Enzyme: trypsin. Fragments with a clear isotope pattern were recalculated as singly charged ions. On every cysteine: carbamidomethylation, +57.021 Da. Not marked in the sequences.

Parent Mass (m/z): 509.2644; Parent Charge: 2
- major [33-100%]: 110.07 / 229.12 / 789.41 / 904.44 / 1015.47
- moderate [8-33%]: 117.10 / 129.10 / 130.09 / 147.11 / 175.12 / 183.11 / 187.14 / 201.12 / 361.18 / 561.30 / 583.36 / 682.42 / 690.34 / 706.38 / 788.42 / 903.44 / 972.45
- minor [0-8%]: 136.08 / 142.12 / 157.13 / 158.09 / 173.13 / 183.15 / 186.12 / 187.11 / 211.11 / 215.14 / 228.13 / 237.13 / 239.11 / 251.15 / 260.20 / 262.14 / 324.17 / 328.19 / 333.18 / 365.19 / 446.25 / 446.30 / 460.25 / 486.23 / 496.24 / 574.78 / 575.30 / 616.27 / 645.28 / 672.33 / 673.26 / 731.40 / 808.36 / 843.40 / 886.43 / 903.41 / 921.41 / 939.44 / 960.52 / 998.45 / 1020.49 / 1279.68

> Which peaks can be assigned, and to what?
y1+: 175.12
y3+: 361.18
y4+: 460.25
y5+: 561.30
y6+: 690.34
y7+: 789.41
y8+: 904.44
b2+: 229.12
b3+: 328.19
y1-NH3+: 158.09
y6-H2O+: 672.33
y8-H2O+: 886.43
b2-H2O+: 211.11
a2+: 201.12

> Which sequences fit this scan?
IDVETVGER
ID confidence: 99%

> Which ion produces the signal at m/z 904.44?
That's y8+ at m/z 904.44, in other words the last 8 residues (DVETVGER), charge 1+.

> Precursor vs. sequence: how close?
Error in ppm: +0.4 (calculated m/z 509.2642).